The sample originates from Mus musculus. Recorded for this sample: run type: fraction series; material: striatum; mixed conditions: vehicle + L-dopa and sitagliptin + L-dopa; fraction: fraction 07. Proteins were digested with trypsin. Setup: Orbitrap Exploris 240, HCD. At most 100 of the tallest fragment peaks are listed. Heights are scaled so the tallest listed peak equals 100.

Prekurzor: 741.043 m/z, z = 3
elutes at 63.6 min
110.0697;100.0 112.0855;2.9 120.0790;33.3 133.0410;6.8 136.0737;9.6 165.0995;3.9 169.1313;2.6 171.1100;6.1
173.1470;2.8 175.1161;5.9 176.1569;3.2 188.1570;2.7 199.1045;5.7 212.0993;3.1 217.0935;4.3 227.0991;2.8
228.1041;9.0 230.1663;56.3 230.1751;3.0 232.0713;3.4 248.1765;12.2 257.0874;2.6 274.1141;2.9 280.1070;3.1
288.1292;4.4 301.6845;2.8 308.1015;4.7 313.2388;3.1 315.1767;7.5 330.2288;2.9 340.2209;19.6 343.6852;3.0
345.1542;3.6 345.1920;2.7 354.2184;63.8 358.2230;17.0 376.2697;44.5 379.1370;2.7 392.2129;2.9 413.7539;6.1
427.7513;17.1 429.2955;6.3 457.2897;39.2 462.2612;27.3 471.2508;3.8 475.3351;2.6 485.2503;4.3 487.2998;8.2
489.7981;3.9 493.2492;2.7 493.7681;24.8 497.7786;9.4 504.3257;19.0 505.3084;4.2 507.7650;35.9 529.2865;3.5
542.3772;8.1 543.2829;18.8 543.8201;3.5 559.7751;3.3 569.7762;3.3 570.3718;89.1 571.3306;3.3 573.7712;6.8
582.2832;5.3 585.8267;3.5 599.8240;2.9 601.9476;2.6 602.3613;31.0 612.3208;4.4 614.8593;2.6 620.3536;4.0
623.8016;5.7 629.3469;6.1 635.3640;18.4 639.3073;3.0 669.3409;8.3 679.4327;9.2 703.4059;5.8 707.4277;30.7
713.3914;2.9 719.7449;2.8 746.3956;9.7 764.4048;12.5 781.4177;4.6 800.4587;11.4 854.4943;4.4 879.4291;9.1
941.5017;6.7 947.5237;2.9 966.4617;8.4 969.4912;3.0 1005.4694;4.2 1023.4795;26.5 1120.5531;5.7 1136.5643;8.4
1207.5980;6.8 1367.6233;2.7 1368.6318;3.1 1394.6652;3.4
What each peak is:
* 376.2697 = y1+ +K(tmt)
* 504.3257 = y2+ +Q
* 635.3640 = y3+ +M
* 764.4048 = y4+ +E
* 879.4291 = y5+ +D
* 966.4617 = y6+ +S
* 1023.4795 = y7+ +G
* 1136.5643 = y8+ +L
* 1207.5980 = y9+ +A
* 1367.6233 = y10+ +C(cam)
* 358.2230 = b1+ +(tmt)-Q
* 457.2897 = b2+ +V
* 570.3718 = b3+ +L
* 707.4277 = b4+ +H
* 354.2184 = b4++
* 854.4943 = b5+ +F
* 427.7513 = b5++
* 507.7650 = b6++ +C(cam)
* 543.2829 = b7++ +A
* 599.8240 = b8++ +L
* 487.2998 = y2-NH3+
* 746.3956 = y4-H2O+
* 1005.4694 = y7-H2O+
* 559.7751 = y8-H2O++
* 330.2288 = a1+
* 429.2955 = a2+
* 542.3772 = a3+
* 679.4327 = a4+
* 171.1100 = int(LG)
* 232.0713 = int(C(cam)A)
* 280.1070 = int(FC(cam)-CO)
* 308.1015 = int(FC(cam))
* 345.1542 = int(C(cam)AL)
* 379.1370 = int(FC(cam)A)
* 110.0697 = immonium H
* 120.0790 = immonium F
* 133.0410 = immonium C(cam)
* 230.1663 = tag ion
* 1368.6318 = y10+ iso1
Assignment: (tmt)-QVLHFC(cam)ALGSDEMQK(tmt) - 0.99
Modified residues: a TMT 6/10/11-plex tag on the N-terminus, carbamidomethylation on C6 and a TMT 6/10/11-plex tag on K15
Chemical formula: C91[13C]8H159N23[15N]2O28S2
Share of listed intensity explained: 68%
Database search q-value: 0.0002
Protein match: IQ motif and SEC7 domain-containing protein 3 (Iqsec3, Q3TES0)
Precursor neutral mass: 2220.107 Da